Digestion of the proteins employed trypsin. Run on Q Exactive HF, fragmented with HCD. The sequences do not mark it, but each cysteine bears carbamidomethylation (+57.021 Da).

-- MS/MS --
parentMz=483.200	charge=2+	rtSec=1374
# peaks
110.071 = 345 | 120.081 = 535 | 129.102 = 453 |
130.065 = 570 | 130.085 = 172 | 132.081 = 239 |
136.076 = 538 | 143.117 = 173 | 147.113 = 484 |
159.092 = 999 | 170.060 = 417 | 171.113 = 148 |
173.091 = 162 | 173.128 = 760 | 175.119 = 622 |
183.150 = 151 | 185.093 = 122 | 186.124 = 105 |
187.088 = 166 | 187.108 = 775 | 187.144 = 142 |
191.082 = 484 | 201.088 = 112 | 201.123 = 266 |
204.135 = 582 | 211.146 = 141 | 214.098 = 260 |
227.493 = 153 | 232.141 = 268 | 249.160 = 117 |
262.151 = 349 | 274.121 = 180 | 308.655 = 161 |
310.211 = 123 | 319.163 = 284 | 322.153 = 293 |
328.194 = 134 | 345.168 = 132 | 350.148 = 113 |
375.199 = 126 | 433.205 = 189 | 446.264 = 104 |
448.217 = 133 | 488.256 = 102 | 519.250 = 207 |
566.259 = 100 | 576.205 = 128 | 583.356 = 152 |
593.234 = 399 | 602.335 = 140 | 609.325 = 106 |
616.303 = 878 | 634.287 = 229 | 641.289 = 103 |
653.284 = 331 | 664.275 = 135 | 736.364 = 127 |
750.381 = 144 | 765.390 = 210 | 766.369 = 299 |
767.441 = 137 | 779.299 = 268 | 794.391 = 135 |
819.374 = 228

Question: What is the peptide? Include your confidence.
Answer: WWCNDGK 0.99

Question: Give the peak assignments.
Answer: y1-H2O 129.10; y1-NH3 130.09; y1 147.11; imm. W 159.09; y2-H2O 186.12; y2-NH3 187.11; y2 204.14; y3 319.16; a2 345.17; y4 433.21; y5-NH3 576.21; y5 593.23

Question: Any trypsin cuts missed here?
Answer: Missed cleavages: none.

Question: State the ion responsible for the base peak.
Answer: The identity of the m/z 159.092 peak is imm. W: the immonium ion of tryptophan.

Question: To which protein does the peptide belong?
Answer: Lysozyme C-2 (LYZ2, Q06283), residues 81 to 87; it is shared, with other genes numbering 13.